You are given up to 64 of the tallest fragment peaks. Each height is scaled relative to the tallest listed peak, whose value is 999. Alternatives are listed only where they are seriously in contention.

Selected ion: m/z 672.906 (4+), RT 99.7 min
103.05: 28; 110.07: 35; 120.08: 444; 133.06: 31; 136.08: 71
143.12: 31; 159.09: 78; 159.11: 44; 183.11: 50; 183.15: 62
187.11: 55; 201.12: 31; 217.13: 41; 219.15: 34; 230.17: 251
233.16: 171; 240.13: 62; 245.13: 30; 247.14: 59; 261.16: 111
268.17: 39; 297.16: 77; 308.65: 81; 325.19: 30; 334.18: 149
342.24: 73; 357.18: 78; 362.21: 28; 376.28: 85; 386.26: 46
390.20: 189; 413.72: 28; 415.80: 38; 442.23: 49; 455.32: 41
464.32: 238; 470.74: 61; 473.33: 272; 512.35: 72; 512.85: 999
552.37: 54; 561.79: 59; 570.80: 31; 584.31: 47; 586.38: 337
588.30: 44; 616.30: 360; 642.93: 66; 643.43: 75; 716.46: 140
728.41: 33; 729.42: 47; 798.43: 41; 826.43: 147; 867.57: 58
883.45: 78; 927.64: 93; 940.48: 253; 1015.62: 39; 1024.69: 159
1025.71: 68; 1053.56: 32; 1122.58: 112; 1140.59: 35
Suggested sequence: (tmt)-PPPELPGGPSVFIFPPK(tmt)PK(tmt) [probable]
Formula: C123[13C]12H209N24[15N]3O29
Theoretical neutral mass: 2687.6023 Da
Intensity explained: 61%
Bond coverage: 8 of 18
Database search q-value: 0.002
From protein: Ig-like domain-containing protein (A0A3Q1M3L6)
Organism: Bos taurus
Neutral mass: 2687.595 Da
Order not fixed by the main ion series: P1-V11
Interpreted peaks:
* 120.08 = imm F
* 159.11 = internal SV-CO
* 187.11 = internal SV
* 217.13 = internal FP-CO
* 219.15 = internal VF-CO
* 230.17 = tag ion
* 233.16 = internal FI-CO
* 245.13 = internal FP
* 247.14 = internal VF
* 261.16 = internal FI
* 268.17 = internal LPG
* 325.19 = internal LPGG
* 334.18 = internal SVF
* 342.24 = y5+++
* 376.28 = y1
* 415.80 = y3++
* 455.32 = y2-H2O
* 464.32 = y4++
* 473.33 = y2
* 512.85 = y5++
* 552.37 = internal PPK(tmt)
* 586.38 = y6++
* 642.93 = y7++
* 643.43 = y7++ isotope
* 716.46 = y8++
* 927.64 = y4
* 1024.69 = y5

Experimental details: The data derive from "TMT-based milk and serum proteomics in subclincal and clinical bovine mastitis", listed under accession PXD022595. The sample originates from Bos taurus. Proteolytic enzyme: trypsin. For these measurements the instrument was Q Exactive.